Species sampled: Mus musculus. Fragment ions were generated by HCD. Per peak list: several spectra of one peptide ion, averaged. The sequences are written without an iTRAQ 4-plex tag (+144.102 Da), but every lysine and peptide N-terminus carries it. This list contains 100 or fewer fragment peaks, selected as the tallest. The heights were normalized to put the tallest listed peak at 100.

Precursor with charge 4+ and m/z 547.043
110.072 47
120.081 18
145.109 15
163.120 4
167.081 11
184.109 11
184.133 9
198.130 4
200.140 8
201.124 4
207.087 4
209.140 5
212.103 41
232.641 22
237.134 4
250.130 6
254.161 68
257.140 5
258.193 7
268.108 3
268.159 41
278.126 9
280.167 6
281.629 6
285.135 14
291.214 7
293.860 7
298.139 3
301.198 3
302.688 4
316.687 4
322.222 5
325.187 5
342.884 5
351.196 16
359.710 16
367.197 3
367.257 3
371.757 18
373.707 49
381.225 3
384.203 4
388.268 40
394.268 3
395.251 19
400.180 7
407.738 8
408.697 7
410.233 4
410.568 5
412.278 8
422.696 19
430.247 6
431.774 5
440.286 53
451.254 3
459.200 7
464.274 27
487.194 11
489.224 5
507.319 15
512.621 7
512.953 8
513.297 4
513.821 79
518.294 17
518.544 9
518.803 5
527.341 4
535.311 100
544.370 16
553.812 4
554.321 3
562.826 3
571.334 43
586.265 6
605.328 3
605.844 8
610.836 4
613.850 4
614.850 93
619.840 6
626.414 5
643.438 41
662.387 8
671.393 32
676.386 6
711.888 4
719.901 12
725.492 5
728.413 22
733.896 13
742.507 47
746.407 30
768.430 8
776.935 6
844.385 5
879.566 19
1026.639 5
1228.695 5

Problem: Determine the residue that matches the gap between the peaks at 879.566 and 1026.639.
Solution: The two peaks differ by 147.073; this matches phenylalanine (F), residue mass 147.068.

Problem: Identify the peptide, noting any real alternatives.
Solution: LHS(ph)APNLSDFHVVRPK
Estimated confidence: 99%
Competing matches: -

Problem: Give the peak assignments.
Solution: imm(H) at 110.072, imm(F) at 120.081, intact tag at 145.109, int(PN-CO) at 184.109, b2++ at 198.130, int(LS) at 201.124, int(HV-CO) at 209.140, int(PN) at 212.103, b3-H3PO4++ at 232.641, int(HV) at 237.134, int(RP) at 254.161, int(FH-CO) at 257.140, b1+ at 258.193, b4-H3PO4++ at 268.159, b3++ at 281.629, int(FH) at 285.135, y1+ at 291.214, y6+++ at 293.860, b5-H3PO4++ at 316.687, y4++ at 322.222, int(PNL) at 325.187, y7+++ at 342.884, a2+ at 367.257, y5++ at 371.757, b6-H3PO4++ at 373.707, y8+++ at 381.225, int(FHV) at 384.203, y2+ at 388.268, b2+ at 395.251, y9+++ at 410.233, y9+++ isotope at 410.568, b6++ at 422.696, b7-H3PO4++ at 430.247, y6-NH3++ at 431.774, y6++ at 440.286, b3-H3PO4+ at 464.274, int(SDFH) at 487.194, y7++ at 513.821, y12+++ at 518.294, y3-NH3+ at 527.341, b4-H3PO4+ at 535.311, y3+ at 544.370, y8-NH3++ at 562.826, y8++ at 571.334, y9-H2O++ at 605.844, y9++ at 614.850, y4-NH3+ at 626.414, y4+ at 643.438, y10-H2O++ at 662.387, y10++ at 671.393, y11-NH3++ at 719.901, y11++ at 728.413, y5+ at 742.507, b6-H3PO4+ at 746.407, y12-NH3++ at 768.430, y12++ at 776.935, b6+ at 844.385, y6+ at 879.566, y7+ at 1026.639, y9+ at 1228.695

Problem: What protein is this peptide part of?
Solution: Serine/threonine-protein kinase ULK1 (Ulk1, O70405), residues 553 to 568.

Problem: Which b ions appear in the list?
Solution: b1, b2, b3 and b6.

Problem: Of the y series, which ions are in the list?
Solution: y1, y2, y3, y4, y5, y6, y7, y8, y9, y10, y11 and y12.